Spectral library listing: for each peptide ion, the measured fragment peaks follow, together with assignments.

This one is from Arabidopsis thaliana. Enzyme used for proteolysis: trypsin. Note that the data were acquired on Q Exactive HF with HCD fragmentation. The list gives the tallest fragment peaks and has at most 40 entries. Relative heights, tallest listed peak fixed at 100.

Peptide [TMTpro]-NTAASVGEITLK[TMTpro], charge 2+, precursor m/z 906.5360
173.150	4	?
230.170	28	?
232.177	4	?
305.214	17	intact tag
323.225	7	?
348.257	3	?
388.288	5	?
419.239	6	?
420.241	100	?
450.317	3	?
451.320	47	y1
521.289	12	?
564.404	20	y2
592.326	12	?
635.368	4	?
663.363	15	?
665.452	31	y3
732.384	6	b5-NH3
750.395	16	?
778.535	13	y4
821.469	4	?
831.453	7	b6-NH3
849.463	12	?
898.025	4	parent-NH3++
964.599	18	y6
1007.531	3	?
1035.527	19	?
1063.670	5	y7
1148.611	10	?
1149.634	3	?
1150.703	6	y8
1221.743	3	y9
1231.646	4	b10-NH3
1249.658	6	?
1344.734	3	b11-NH3
1393.821	12	y11
1508.848	3	?
1655.938	6	?
1656.941	9	?
1657.942	15	?
Posterior probability: 99%

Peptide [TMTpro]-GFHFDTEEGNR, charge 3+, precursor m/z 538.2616
110.072	78	imm. H
120.081	32	imm. F
136.076	11	?
175.119	16	y1
183.113	7	?
212.103	39	?
230.170	18	?
241.155	6	?
266.113	8	?
269.124	6	?
280.165	12	?
305.214	14	intact tag
309.688	7	?
325.187	11	?
335.135	21	?
346.183	7	y3
352.162	9	?
353.145	12	?
362.236	13	b1
376.251	14	?
380.156	15	?
381.137	8	?
388.287	8	?
393.249	6	?
448.218	8	?
451.319	100	?
475.320	10	?
481.309	15	a2
493.240	11	?
504.277	8	?
508.340	10	?
509.304	39	b2
564.404	74	?
590.346	8	?
677.487	13	?
705.315	15	y6
718.403	7	?
791.532	7	?
820.342	13	y7
967.411	13	y8
Posterior probability: 99%

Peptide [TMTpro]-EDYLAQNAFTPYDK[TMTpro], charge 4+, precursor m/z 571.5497
101.071	20	imm. Q
102.055	23	imm. E
110.072	9	?
120.081	93	imm. F
136.076	94	imm. Y
158.092	9	?
159.092	18	?
175.119	13	?
200.103	13	internal AQ
230.170	25	?
233.128	22	?
243.109	11	internal QN
297.119	13	?
305.214	34	intact tag
314.145	14	internal AQN
360.714	17	?
388.287	18	?
404.283	9	?
413.736	10	y4++
418.298	18	?
434.256	13	b1
451.319	100	y1
491.277	14	?
519.309	14	?
549.284	82	b2
566.346	67	y2
604.361	30	?
605.307	12	?
623.367	21	?
648.352	16	?
684.351	21	a3
692.352	9	?
712.346	97	b3
720.420	21	?
729.410	26	y3
751.429	36	?
825.430	41	b4
826.460	36	y4
831.460	10	?
896.466	23	b5
Posterior probability: 99%

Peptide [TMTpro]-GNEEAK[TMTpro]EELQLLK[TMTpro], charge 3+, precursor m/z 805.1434
120.081	7	?
136.076	7	?
173.150	7	?
175.119	9	?
230.170	86	?
232.178	17	?
305.214	41	intact tag
362.236	8	b1
388.288	20	?
418.298	7	?
420.242	7	?
434.257	11	?
451.320	100	y1
533.326	9	?
548.374	8	?
550.388	7	?
564.404	40	y2
605.319	12	b3
619.357	11	b6++
677.488	32	y3
683.876	9	b7++
691.368	7	?
734.352	16	?
748.397	26	b8++
788.526	9	y4-NH3
854.973	9	?
868.969	38	b10++
882.455	8	?
918.628	8	y5
925.511	15	b11++
982.053	7	b12++
1047.673	8	y6
1127.144	8	?
1127.643	13	?
1129.149	38	?
1451.741	8	?
1452.757	10	?
1453.762	16	?
2101.168	8	?
2103.178	12	?
Posterior probability: 99%